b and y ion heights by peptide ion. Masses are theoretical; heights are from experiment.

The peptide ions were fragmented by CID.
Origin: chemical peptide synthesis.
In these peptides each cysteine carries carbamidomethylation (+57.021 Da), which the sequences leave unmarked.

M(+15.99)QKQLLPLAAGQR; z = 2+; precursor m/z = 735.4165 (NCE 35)
• 276.101 (int. 4) b2
• 303.178 (int. 2) y2
• 308.182 (int. 1) y6²⁺
• 360.199 (int. 4) y3
• 379.715 (int. 1) b6²⁺
• 404.196 (int. 5) b3
• 413.251 (int. 3) y8²⁺
• 428.241 (int. 2) b7²⁺
• 431.236 (int. 7) y4
• 502.273 (int. 9) y5
• 520.302 (int. 2) b9²⁺
• 532.255 (int. 7) b4
• 584.331 (int. 2) b11²⁺
• 597.870 (int. 20) y11²⁺
• 615.357 (int. 6) y6
• 645.339 (int. 12) b5
• 648.361 (int. 6) b12²⁺
• 661.899 (int. 5) y12²⁺
• 712.410 (int. 100) y7
• 758.423 (int. 17) b6
• 825.494 (int. 30) y8
• 855.476 (int. 2) b7
• 938.578 (int. 28) y9
• 968.560 (int. 3) b8
• 1039.597 (int. 3) b9
• 1066.637 (int. 28) y10
• 1110.634 (int. 2) b10
• 1167.655 (int. 1) b11
• 1194.732 (int. 6) y11
• 1295.714 (int. 4) b12
• 1322.790 (int. 2) y12

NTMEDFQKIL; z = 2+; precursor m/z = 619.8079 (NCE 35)
• 216.098 (int. 5) b2
• 245.186 (int. 9) y2
• 347.138 (int. 1) b3
• 373.281 (int. 11) y3
• 446.742 (int. 1) y7²⁺
• 476.181 (int. 4) b4
• 497.719 (int. 89) b8²⁺
• 501.340 (int. 3) y4
• 512.263 (int. 1) y8²⁺
• 554.261 (int. 100) b9²⁺
• 591.208 (int. 9) b5
• 648.408 (int. 5) y5
• 738.276 (int. 4) b6
• 763.435 (int. 5) y6
• 866.335 (int. 23) b7
• 892.477 (int. 12) y7
• 994.430 (int. 95) b8
• 1023.518 (int. 8) y8
• 1107.514 (int. 18) b9

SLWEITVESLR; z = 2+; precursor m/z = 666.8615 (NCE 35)
• 201.123 (int. 2) b2
• 288.203 (int. 7) y2
• 302.177 (int. 1) y5²⁺
• 375.235 (int. 25) y3
• 387.203 (int. 9) b3
• 504.278 (int. 48) y4
• 516.245 (int. 21) b4
• 566.803 (int. 100) y9²⁺
• 603.346 (int. 29) y5
• 623.346 (int. 1) y10²⁺
• 629.329 (int. 34) b5
• 704.394 (int. 73) y6
• 730.377 (int. 16) b6
• 817.478 (int. 36) y7
• 829.445 (int. 9) b7
• 946.520 (int. 25) y8
• 958.488 (int. 15) b8
• 1045.520 (int. 6) b9
• 1132.600 (int. 15) y9
• 1158.604 (int. 2) b10
• 1245.684 (int. 1) y10

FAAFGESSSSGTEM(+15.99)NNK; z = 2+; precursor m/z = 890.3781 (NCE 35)
• 261.156 (int. 2) y2
• 290.150 (int. 11) b3
• 375.199 (int. 12) y3
• 437.218 (int. 9) b4
• 448.693 (int. 1) y8²⁺
• 492.209 (int. 2) y9²⁺
• 494.240 (int. 5) b5
• 522.234 (int. 31) y4
• 535.725 (int. 1) y10²⁺
• 579.241 (int. 3) y11²⁺
• 623.282 (int. 23) b6
• 651.277 (int. 32) y5
• 672.273 (int. 9) y13²⁺
• 710.314 (int. 15) b7
• 745.807 (int. 80) y14²⁺
• 752.324 (int. 22) y6
• 781.325 (int. 66) y15²⁺
• 797.346 (int. 16) b8
• 809.346 (int. 72) y7
• 816.844 (int. 5) y16²⁺
• 896.378 (int. 13) y8
• 971.411 (int. 12) b10
• 983.410 (int. 70) y9
• 1028.432 (int. 5) b11
• 1070.442 (int. 63) y10
• 1129.480 (int. 9) b12
• 1157.474 (int. 100) y11
• 1258.522 (int. 15) b13
• 1286.516 (int. 17) y12
• 1343.538 (int. 72) y13
• 1405.558 (int. 9) b14
• 1490.606 (int. 9) y14
• 1519.601 (int. 3) b15
• 1561.643 (int. 4) y15
• 1632.681 (int. 1) y16
• 1633.643 (int. 6) b16

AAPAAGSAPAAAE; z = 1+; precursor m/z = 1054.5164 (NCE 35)
• 311.171 (int. 2) b4
• 361.172 (int. 1) y4
• 382.208 (int. 2) b5
• 439.230 (int. 1) b6
• 458.225 (int. 44) y5
• 526.262 (int. 8) b7
• 529.262 (int. 9) y6
• 597.299 (int. 32) b8
• 616.294 (int. 2) y7
• 673.315 (int. 8) y8
• 694.352 (int. 7) b9
• 744.352 (int. 11) y9
• 765.389 (int. 17) b10
• 815.389 (int. 1) y10
• 836.426 (int. 43) b11
• 907.463 (int. 53) b12
• 912.442 (int. 100) y11
• 983.479 (int. 1) y12

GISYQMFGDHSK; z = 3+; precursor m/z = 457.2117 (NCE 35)
• 147.113 (int. 1) y1
• 171.113 (int. 4) b2
• 186.106 (int. 1) y3²⁺
• 234.145 (int. 1) y2
• 258.145 (int. 1) b3
• 272.130 (int. 1) y5²⁺
• 345.664 (int. 1) y6²⁺
• 371.204 (int. 1) y3
• 411.184 (int. 1) y7²⁺
• 421.208 (int. 1) b4
• 475.213 (int. 1) y8²⁺
• 486.231 (int. 1) y4
• 543.252 (int. 1) y5
• 549.267 (int. 1) b5
• 556.745 (int. 2) y9²⁺
• 568.745 (int. 1) b10²⁺
• 600.261 (int. 100) y10²⁺
• 612.261 (int. 1) b11²⁺
• 680.307 (int. 1) b6
• 690.321 (int. 1) y6
• 821.361 (int. 1) y7
• 827.376 (int. 1) b7
• 949.420 (int. 1) y8

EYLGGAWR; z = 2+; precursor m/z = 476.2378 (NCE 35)
• 175.119 (int. 10) y1
• 245.132 (int. 1) y4²⁺
• 273.643 (int. 1) y5²⁺
• 293.113 (int. 9) b2
• 330.185 (int. 55) y6²⁺
• 361.198 (int. 61) y2
• 406.197 (int. 6) b3
• 411.716 (int. 1) y7²⁺
• 432.235 (int. 20) y3
• 463.219 (int. 1) b4
• 489.257 (int. 41) y4
• 520.240 (int. 1) b5
• 546.278 (int. 100) y5
• 591.277 (int. 1) b6
• 659.362 (int. 26) y6
• 777.357 (int. 1) b7
• 822.426 (int. 1) y7

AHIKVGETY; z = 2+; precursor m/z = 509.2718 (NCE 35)
• 182.081 (int. 9) y1
• 209.103 (int. 63) b2
• 275.179 (int. 1) b5²⁺
• 283.129 (int. 17) y2
• 322.187 (int. 34) b3
• 348.682 (int. 1) y6²⁺
• 368.211 (int. 2) b7²⁺
• 412.171 (int. 1) y3
• 418.735 (int. 27) b8²⁺
• 450.282 (int. 3) b4
• 469.193 (int. 2) y4
• 473.753 (int. 56) y8²⁺
• 549.351 (int. 6) b5
• 568.261 (int. 6) y5
• 606.372 (int. 3) b6
• 696.356 (int. 44) y6
• 735.415 (int. 22) b7
• 809.440 (int. 100) y7
• 836.462 (int. 10) b8
• 946.499 (int. 1) y8

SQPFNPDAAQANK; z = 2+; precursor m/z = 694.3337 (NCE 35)
• 216.098 (int. 3) b2
• 261.156 (int. 1) y2
• 313.151 (int. 1) b3
• 332.193 (int. 1) y3
• 359.180 (int. 4) y7²⁺
• 460.219 (int. 3) b4
• 460.251 (int. 3) y4
• 464.728 (int. 1) y9²⁺
• 531.289 (int. 1) y5
• 538.262 (int. 1) y10²⁺
• 574.262 (int. 6) b5
• 586.788 (int. 100) y11²⁺
• 602.326 (int. 1) y6
• 650.818 (int. 1) y12²⁺
• 671.315 (int. 1) b6
• 717.353 (int. 1) y7
• 786.342 (int. 1) b7
• 814.405 (int. 17) y8
• 857.379 (int. 1) b8
• 928.416 (int. 6) b9
• 928.448 (int. 6) y9
• 1056.474 (int. 1) b10
• 1075.517 (int. 1) y10
• 1127.512 (int. 1) b11
• 1172.569 (int. 21) y11
• 1241.555 (int. 1) b12

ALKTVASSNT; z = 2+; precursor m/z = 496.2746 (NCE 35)
• 185.128 (int. 22) b2
• 234.108 (int. 4) y2
• 257.173 (int. 1) b5²⁺
• 313.223 (int. 16) b3
• 321.140 (int. 2) y3
• 336.208 (int. 1) b7²⁺
• 379.724 (int. 4) b8²⁺
• 404.214 (int. 10) y8²⁺
• 408.173 (int. 24) y4
• 414.271 (int. 11) b4
• 436.745 (int. 42) b9²⁺
• 479.210 (int. 37) y5
• 513.340 (int. 68) b5
• 578.278 (int. 3) y6
• 584.377 (int. 100) b6
• 671.409 (int. 26) b7
• 679.326 (int. 26) y7
• 758.441 (int. 86) b8
• 807.421 (int. 29) y8
• 872.484 (int. 14) b9
• 920.505 (int. 1) y9